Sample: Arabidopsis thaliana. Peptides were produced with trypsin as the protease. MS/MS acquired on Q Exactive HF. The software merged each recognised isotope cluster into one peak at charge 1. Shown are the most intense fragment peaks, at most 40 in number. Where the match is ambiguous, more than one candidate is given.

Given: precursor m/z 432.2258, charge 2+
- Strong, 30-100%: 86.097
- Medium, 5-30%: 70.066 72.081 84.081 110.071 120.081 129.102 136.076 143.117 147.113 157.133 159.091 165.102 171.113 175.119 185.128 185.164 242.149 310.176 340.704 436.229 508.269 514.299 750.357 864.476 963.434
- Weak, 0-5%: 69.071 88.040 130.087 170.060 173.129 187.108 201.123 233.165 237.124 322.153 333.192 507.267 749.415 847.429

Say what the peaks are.
84.081 is imm K-NH3 | 86.097 is imm L/I | 129.102 is y_1-H2O | 130.087 is y_1-NH3 | 143.117 is a_2 | 147.113 is y_1 | 159.091 is imm W | 171.113 is b_2 | 333.192 is y_2 | 750.357 is y_6

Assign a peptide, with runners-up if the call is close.
IGSLC[Carbamidomethyl]WK
Match confidence: high
Alternatives: none

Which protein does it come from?
(thale cress) hypothetical protein (AT9943_LOCUS2334, A0A7G2DX04), residues 1491 to 1497 (other genes whose proteins hold it: 5).

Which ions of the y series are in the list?
y1, y2 and y6.